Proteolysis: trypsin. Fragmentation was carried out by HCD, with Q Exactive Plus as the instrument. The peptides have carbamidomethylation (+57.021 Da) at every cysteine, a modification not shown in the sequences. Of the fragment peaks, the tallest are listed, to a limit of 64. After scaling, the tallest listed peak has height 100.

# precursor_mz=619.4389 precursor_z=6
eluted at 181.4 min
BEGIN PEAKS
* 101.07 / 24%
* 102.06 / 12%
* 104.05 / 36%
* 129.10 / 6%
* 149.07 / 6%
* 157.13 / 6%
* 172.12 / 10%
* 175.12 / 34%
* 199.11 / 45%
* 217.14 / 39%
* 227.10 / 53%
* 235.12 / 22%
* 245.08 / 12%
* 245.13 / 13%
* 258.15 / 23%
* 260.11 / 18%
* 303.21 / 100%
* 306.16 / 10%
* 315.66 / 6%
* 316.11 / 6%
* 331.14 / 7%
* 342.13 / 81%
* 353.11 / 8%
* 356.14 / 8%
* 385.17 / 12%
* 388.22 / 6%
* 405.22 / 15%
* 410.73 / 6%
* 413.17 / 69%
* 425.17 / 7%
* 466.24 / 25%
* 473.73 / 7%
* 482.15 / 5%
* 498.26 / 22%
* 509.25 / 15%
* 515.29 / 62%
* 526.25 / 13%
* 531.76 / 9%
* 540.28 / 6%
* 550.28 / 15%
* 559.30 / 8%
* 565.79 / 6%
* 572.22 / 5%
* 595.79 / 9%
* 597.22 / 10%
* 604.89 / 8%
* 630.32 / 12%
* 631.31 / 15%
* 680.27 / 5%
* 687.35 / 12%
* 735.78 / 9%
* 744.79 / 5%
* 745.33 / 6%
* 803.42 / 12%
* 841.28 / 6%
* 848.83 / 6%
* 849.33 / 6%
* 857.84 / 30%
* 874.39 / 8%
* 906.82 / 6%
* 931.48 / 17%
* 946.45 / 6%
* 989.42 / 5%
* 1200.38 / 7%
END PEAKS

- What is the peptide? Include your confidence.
  MLPHAPGVQMQAIPEDAIPEES(ph)GDEDEDDPDKR
Confidence in the match: confident, 99%

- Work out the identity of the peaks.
  101.07 = Imm-Q, 102.06 = Imm-E, 104.05 = Imm-M, 175.12 = y1, 199.11 = internal PE-CO, 217.14 = a2, 227.10 = internal PE, 235.12 = internal PH, 245.08 = internal ED, 245.13 = b2, 258.15 = y4 2+, 260.11 = internal QM, 303.21 = y2, 306.16 = internal PHA, 315.66 = y5 2+, 316.11 = internal EDA, 331.14 = internal MQA, 342.13 = internal PED, 356.14 = internal PEE, 413.17 = internal PEDA, 466.24 = b9 2+, 515.29 = y4, 526.25 = internal PEDAI, 531.76 = b10 2+, 550.28 = b5, 559.30 = internal PHAPGV, 595.79 = b11 2+, 604.89 = y15 3+, 630.32 = y5, 631.31 = b12 2+, 680.27 = y12-H3PO4 2+, 744.79 = y13-H3PO4 2+, 803.42 = b8, 857.84 = y15-H3PO4 2+, 874.39 = y7, 906.82 = y15 2+, 931.48 = b9, 989.42 = y8

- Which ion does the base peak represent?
  m/z 303.21, ion y2, the last 2 residues (KR), charge 1+.

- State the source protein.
  Histone deacetylase 1 (HDAC1, Q13547), residues 372 to 404.

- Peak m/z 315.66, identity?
  The peak at m/z 315.66 is y5 2+: the last 5 residues (DPDKR), charge 2+.